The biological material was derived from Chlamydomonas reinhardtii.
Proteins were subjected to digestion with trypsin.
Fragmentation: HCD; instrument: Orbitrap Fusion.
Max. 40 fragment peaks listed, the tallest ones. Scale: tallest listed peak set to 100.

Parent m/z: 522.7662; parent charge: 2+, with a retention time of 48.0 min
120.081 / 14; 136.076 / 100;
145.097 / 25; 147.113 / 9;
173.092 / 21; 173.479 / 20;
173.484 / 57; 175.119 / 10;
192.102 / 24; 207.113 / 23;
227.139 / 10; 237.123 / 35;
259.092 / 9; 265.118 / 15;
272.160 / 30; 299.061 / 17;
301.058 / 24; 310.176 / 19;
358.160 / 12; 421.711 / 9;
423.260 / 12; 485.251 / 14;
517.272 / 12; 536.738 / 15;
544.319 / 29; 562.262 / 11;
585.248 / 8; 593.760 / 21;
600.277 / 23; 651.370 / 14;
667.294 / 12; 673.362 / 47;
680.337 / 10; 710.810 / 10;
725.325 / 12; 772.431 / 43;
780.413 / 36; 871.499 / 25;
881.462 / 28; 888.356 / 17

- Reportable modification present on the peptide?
  No.

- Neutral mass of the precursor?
  The expression (m/z − 1.00728) × 2 evaluates to 1043.518 Da.

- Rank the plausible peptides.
  1) YTEEVIYK (prob. 0.99)

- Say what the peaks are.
  136.076 -> imm Y; 147.113 -> y1; 237.123 -> a2; 265.118 -> b2; 310.176 -> y2; 358.160 -> EEV internal; 423.260 -> y3; 651.370 -> y5; 780.413 -> y6; 881.462 -> y7
Likely interfering peptide: TAVVEGLAQR (2+), giving 173.092 -> b2; 175.119 -> y1; 272.160 -> b3; 544.319 -> y5; 673.362 -> y6; 772.431 -> y7; 871.499 -> y8